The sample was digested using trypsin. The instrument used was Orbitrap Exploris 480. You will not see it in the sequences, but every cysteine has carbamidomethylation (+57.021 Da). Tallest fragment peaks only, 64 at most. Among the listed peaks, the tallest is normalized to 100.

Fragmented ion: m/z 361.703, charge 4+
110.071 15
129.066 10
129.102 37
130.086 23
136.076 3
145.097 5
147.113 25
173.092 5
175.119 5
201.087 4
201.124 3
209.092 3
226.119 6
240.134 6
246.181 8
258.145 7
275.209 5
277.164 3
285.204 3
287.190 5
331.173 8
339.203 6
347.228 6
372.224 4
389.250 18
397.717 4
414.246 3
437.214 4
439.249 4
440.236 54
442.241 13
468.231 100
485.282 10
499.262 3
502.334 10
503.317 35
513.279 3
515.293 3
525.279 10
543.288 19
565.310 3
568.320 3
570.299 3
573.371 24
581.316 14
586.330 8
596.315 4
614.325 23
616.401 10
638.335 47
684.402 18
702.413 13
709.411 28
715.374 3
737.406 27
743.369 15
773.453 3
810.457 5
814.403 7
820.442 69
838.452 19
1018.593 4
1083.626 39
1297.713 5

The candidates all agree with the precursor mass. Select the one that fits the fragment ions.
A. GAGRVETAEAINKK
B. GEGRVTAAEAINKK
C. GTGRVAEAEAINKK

Candidate A. b and y ions with a match: 11 for A, 9 for B and 8 for C.

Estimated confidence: 99%
Fragment assignments: 147.113 y1+; 275.209 y2+; 389.250 y3+; 502.334 y4+; 573.371 y5+; 287.190 y5++; 702.413 y6+; 773.453 y7+; 439.249 y12+++; 129.066 b2+; 570.299 b6+; 129.102 y1-H2O+; 130.086 y1-NH3+; 372.224 y3-NH3+; 684.402 y6-H2O+; 1297.713 y12-H2O+; 442.241 int(GRVE)
Looks chimeric with: RSSHIGVTVK [z=3] - 246.181 y2+; 331.173 b3+; 347.228 y3+; 468.231 b4+; 503.317 y5+; 581.316 b5+; 616.401 y6+; 638.335 b6+; 737.406 b7+; 838.452 b8+